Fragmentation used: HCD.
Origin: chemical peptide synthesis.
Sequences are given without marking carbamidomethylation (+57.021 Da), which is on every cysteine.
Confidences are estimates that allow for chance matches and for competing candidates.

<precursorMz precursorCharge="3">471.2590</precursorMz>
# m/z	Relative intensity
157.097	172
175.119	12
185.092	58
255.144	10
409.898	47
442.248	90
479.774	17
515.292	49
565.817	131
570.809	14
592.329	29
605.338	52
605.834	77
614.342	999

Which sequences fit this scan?
SPPTASQTRTLPR (99%)

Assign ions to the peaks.
157.097: a2+, 175.119: y1+, 185.092: b2+, 255.144: y2-NH3+, 409.898: y11+++, 442.248: y12+++, 479.774: y8++, 515.292: y9++, 565.817: y10++, 605.338: y11-H2O++, 605.834: y11-NH3++, 614.342: y11++